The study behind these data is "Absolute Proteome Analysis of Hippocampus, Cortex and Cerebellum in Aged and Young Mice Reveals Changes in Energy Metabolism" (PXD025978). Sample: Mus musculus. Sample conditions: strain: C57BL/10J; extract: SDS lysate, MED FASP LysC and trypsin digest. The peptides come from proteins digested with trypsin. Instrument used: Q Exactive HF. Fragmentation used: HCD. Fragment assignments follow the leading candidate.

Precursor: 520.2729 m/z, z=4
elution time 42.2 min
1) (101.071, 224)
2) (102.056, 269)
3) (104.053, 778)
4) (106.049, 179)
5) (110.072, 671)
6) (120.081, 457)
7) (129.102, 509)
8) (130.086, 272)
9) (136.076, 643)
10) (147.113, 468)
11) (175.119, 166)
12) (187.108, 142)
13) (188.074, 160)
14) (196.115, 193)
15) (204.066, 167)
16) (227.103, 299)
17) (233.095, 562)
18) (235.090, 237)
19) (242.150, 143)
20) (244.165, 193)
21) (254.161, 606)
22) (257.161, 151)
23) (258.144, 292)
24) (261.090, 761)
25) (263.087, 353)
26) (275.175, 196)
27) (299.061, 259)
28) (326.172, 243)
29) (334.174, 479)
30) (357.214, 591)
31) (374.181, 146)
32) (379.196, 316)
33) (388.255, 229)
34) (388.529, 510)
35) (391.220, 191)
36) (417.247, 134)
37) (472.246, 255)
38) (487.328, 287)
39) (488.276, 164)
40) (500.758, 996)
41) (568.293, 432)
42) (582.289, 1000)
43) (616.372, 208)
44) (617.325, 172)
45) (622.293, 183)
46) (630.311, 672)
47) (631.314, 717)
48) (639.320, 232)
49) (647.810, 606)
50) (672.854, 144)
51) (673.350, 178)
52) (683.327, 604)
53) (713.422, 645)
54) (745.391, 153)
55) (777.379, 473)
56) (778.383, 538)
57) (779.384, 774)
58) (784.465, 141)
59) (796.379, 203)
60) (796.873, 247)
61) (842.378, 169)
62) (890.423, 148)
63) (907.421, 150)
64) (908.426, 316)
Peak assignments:
  101.071 Imm-Q
  102.056 Imm-E
  104.053 Imm-M
  110.072 Imm-H
  129.102 y1-H2O
  130.086 y1-NH3
  136.076 Imm-Y
  147.113 y1
  187.108 b3-H2O++
  196.115 b3++
  227.103 internal PE
  242.150 internal LQ
  244.165 y4++
  254.161 b2
  257.161 y2-H2O
  258.144 y2-NH3
  275.175 y2
  326.172 internal PEV
  334.174 b10+++
  357.214 y6++
  388.255 y3
  388.529 b11+++
  391.220 b3
  472.246 b9++
  487.328 y4
  500.758 b10++
  568.293 y10++
  582.289 b11++
  616.372 y5
  647.810 b12++
  683.327 b13++
  713.422 y6
  784.465 y7
  796.379 b15++
Proposed sequence: RPHASVGTHGYMAPEVLQK
Assignment confidence: 99%
Modifications: none; Precursor mass error: +4.7 ppm; Matched intensity: 59%; Bonds covered: 12 of 18; Taxon: Mus musculus; Precursor neutral mass: 2077.062 Da; Order not fixed by the main ion series: R1-P2, A4-H9